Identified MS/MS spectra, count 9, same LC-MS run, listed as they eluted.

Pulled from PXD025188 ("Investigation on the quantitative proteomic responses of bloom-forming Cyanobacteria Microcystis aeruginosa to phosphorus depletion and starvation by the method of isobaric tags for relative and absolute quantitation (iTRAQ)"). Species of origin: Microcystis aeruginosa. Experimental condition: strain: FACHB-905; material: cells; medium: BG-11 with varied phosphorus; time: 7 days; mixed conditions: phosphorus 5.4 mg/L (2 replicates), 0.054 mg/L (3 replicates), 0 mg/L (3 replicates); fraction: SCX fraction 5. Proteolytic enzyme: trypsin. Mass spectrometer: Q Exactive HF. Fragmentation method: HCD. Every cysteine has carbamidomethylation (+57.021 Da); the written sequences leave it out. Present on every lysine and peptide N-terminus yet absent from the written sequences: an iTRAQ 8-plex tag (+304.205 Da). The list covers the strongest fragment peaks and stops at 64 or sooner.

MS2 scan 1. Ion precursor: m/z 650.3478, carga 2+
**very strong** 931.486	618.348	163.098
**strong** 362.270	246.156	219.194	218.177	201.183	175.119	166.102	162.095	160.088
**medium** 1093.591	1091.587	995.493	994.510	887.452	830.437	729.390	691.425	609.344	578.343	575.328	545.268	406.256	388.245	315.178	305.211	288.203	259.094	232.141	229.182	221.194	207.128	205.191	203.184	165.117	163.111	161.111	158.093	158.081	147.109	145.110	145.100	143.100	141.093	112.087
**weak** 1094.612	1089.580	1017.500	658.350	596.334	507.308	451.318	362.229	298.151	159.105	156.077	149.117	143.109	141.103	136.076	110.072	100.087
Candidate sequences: {"TTAITEM[Oxidation]GR": "90%"}
Elemental formula: C46[13C]7H94N15[15N]O19S
Explained intensity: 25%
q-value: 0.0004
Order not fixed by the main ion series: T5-M7
Assigned peaks:
| m/z | ion |
|---|---|
| 112.087 | imm. R-NH3 |
| 158.093 | y1-NH3 |
| 175.119 | y1 |
| 232.141 | y2 |
| 305.211 | tag ion |
| 315.178 | y3-CH4SO |
| 406.256 | b1 |
| 507.308 | b2 |
| 545.268 | y5-CH4SO |
| 578.343 | b3 |
| 618.348 | prec-CH4SO(2+) |
| 658.350 | y6-CH4SO |
| 691.425 | b4 |
| 729.390 | y7-CH4SO |
| 830.437 | y8-CH4SO |

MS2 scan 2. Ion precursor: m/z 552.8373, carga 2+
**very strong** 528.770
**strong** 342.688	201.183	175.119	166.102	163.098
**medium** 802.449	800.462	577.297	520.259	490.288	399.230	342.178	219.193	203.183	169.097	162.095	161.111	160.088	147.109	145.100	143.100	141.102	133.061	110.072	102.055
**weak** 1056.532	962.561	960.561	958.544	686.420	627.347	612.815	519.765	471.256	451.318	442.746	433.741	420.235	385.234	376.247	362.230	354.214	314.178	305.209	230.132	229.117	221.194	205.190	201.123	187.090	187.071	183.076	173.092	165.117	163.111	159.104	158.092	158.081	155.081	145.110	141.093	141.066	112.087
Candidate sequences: {"GVTLAPSR": "90%"}
Elemental formula: C41[13C]7H85N14[15N]O14
Explained intensity: 10%
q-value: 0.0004
Order not fixed by the main ion series: V2-S7
Assigned peaks:
| m/z | ion |
|---|---|
| 112.087 | imm. R-NH3 |
| 158.092 | y1-NH3 |
| 175.119 | y1 |
| 314.178 | y6-NH3(2+) |
| 342.178 | y3-NH3 |
| 362.230 | b1 |
| 627.347 | y6-NH3 |

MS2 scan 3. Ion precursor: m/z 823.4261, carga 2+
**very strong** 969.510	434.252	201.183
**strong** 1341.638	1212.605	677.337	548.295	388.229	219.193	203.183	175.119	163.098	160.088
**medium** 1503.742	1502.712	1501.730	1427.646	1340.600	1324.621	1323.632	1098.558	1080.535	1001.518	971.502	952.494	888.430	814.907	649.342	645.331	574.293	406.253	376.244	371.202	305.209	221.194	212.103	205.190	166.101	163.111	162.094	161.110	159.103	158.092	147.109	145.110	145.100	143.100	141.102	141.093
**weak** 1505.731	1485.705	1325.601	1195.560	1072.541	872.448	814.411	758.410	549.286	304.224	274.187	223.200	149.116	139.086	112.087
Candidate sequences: {"ENEPNLAGENVR": "99%"}
Elemental formula: C61[13C]7H112N21[15N]O25
Explained intensity: 45%
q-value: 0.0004
Order not fixed by the main ion series: G8-E9
Assigned peaks:
| m/z | ion |
|---|---|
| 112.087 | imm. R-NH3 |
| 158.092 | y1-NH3 |
| 175.119 | y1 |
| 212.103 | int(PN) |
| 274.187 | y2 |
| 371.202 | y3-NH3 |
| 388.229 | y3 |
| 406.253 | a1 |
| 434.252 | b1 |
| 548.295 | b2 |
| 574.293 | y5 |
| 645.331 | y6 |
| 649.342 | a3 |
| 677.337 | b3 |
| 758.410 | y7 |
| 814.411 | prec-H2O(2+) |
| 814.907 | prec-NH3(2+) |
| 872.448 | y8 |
| 888.430 | b5 |
| 952.494 | y9-NH3 |
| 969.510 | y9 |
| 1001.518 | b6 |
| 1072.541 | b7 |
| 1080.535 | y10-H2O |
| 1098.558 | y10 |
| 1195.560 | y11-NH3 |
| 1212.605 | y11 |

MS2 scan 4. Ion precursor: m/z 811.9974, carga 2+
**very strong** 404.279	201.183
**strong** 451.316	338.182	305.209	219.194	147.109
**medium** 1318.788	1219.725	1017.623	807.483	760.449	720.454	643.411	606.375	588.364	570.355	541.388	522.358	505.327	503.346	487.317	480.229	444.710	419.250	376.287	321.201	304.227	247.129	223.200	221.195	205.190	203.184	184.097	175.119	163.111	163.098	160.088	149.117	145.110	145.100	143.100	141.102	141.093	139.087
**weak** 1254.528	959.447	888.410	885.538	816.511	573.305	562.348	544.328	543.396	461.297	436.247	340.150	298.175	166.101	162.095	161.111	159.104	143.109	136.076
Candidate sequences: {"VTTPISPTAK": "99%"}
Elemental formula: C59[13C]14H127N17[15N]2O21
Explained intensity: 32%
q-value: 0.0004
Order not fixed by the main ion series: P4-I5, P7-T8
Assigned peaks:
| m/z | ion |
|---|---|
| 298.175 | int(PIS) |
| 305.209 | tag ion |
| 376.287 | a1 |
| 404.279 | b1 |
| 451.316 | y1 |
| 487.317 | b2-H2O |
| 505.327 | b2 |
| 522.358 | y2 |
| 588.364 | b3-H2O |
| 606.375 | b3 |
| 720.454 | y4 |
| 807.483 | y5 |
| 816.511 | b5 |
| 885.538 | b6-H2O |
| 1017.623 | y7 |
| 1219.725 | y9 |

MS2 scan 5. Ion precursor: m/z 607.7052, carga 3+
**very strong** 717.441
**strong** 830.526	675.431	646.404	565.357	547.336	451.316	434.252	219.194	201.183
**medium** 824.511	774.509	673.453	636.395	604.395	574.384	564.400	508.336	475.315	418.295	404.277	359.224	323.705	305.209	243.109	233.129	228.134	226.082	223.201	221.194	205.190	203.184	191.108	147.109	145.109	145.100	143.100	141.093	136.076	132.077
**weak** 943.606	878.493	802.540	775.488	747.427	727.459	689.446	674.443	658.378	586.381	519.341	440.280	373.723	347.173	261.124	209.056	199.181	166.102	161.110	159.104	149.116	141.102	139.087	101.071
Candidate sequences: {"EIVALINQAGGK": "99%"}
Elemental formula: C67[13C]14H141N21[15N]2O23
Explained intensity: 47%
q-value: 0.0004
Order not fixed by the main ion series: N7-Q8
Assigned peaks:
| m/z | ion |
|---|---|
| 101.071 | imm. Q |
| 228.134 | int(IN) |
| 243.109 | int(NQ) |
| 305.209 | tag ion |
| 434.252 | b1 |
| 451.316 | y1 |
| 508.336 | y2 |
| 519.341 | a2 |
| 547.336 | b2 |
| 565.357 | y3 |
| 636.395 | y4 |
| 646.404 | b3 |
| 689.446 | a4 |
| 717.441 | b4 |
| 747.427 | y5-NH3 |
| 830.526 | b5 |
| 878.493 | y6 |
| 943.606 | b6 |

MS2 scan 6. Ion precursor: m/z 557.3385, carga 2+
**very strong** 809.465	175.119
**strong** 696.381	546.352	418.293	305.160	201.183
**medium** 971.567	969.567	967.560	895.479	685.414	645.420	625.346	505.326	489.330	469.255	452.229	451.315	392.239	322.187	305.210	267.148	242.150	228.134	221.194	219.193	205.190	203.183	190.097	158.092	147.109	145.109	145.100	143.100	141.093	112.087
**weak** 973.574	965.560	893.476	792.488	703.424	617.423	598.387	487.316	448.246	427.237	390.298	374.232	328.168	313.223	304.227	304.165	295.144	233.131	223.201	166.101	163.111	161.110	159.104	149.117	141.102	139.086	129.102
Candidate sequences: {"LAGVFFR": "99%"}
Elemental formula: C47[13C]7H84N13[15N]O11
Explained intensity: 39%
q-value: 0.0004
Order not fixed by the main ion series: none
Assigned peaks:
| m/z | ion |
|---|---|
| 112.087 | imm. R-NH3 |
| 158.092 | y1-NH3 |
| 175.119 | y1 |
| 228.134 | int(AGV) |
| 304.165 | int(GVF) |
| 305.160 | y2-NH3 |
| 305.210 | tag ion |
| 322.187 | y2 |
| 390.298 | a1 |
| 418.293 | b1 |
| 452.229 | y3-NH3 |
| 469.255 | y3 |
| 489.330 | b2 |
| 546.352 | b3 |
| 617.423 | a4 |
| 625.346 | y5 |
| 645.420 | b4 |
| 696.381 | y6 |
| 792.488 | b5 |

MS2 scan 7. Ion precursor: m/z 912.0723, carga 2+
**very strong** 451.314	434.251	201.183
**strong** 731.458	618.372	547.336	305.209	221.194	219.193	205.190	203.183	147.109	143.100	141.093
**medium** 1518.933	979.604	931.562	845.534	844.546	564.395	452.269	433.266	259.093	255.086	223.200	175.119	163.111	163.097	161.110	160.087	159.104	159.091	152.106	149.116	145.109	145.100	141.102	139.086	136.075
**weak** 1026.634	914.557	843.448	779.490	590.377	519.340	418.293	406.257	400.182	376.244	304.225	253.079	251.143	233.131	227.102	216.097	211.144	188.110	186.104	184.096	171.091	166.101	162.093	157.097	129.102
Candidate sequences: {"ELALLSLSQIK": "99%"}
Elemental formula: C69[13C]14H147N19[15N]2O23
Explained intensity: 32%
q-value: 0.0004
Order not fixed by the main ion series: S8-Q9
Assigned peaks:
| m/z | ion |
|---|---|
| 305.209 | tag ion |
| 406.257 | a1 |
| 434.251 | b1 |
| 451.314 | y1 |
| 519.340 | a2 |
| 547.336 | b2 |
| 564.395 | y2 |
| 590.377 | a3 |
| 618.372 | b3 |
| 731.458 | b4 |
| 779.490 | y4 |
| 844.546 | b5 |
| 931.562 | b6 |
| 979.604 | y6 |
| 1026.634 | b7-H2O |

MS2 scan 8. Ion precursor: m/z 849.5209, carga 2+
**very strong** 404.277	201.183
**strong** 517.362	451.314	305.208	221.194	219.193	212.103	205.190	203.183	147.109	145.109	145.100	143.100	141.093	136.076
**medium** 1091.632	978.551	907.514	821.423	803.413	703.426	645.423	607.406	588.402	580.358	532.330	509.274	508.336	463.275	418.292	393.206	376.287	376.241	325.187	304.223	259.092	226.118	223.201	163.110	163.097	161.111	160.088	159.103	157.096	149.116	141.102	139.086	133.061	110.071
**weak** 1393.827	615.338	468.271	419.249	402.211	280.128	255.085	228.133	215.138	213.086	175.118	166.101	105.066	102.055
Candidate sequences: {"VLADFGAIVKG": "99%"}
Elemental formula: C65[13C]14H132N18[15N]2O20
Explained intensity: 24%
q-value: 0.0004
Order not fixed by the main ion series: F5-G6, K10-G11
Assigned peaks:
| m/z | ion |
|---|---|
| 305.208 | tag ion |
| 376.287 | a1 |
| 404.277 | b1 |
| 508.336 | y2 |
| 517.362 | b2 |
| 588.402 | b3 |
| 607.406 | y3 |
| 703.426 | b4 |
| 907.514 | b6 |
| 978.551 | b7 |
| 1091.632 | b8 |

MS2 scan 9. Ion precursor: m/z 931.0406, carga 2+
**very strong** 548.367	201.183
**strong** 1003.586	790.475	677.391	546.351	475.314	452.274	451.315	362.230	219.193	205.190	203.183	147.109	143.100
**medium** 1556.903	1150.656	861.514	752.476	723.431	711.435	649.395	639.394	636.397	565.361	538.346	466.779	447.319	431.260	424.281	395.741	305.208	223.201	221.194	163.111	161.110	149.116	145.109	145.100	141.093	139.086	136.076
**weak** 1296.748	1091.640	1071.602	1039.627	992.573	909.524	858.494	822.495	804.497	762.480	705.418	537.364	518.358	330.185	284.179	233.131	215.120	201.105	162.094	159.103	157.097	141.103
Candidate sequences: {"GIAMIAAAFYPK": "99%"}
Elemental formula: C74[13C]14H141N19[15N]2O20S
Explained intensity: 42%
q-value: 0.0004
Order not fixed by the main ion series: none
Assigned peaks:
| m/z | ion |
|---|---|
| 136.076 | imm. Y |
| 305.208 | tag ion |
| 362.230 | b1 |
| 447.319 | a2 |
| 451.315 | y1 |
| 475.314 | b2 |
| 518.358 | a3 |
| 546.351 | b3 |
| 548.367 | y2 |
| 649.395 | a4 |
| 677.391 | b4 |
| 711.435 | y3 |
| 762.480 | a5 |
| 790.475 | b5 |
| 858.494 | y4 |
| 861.514 | b6 |
| 1003.586 | b8 |
| 1071.602 | y7 |
| 1150.656 | b9 |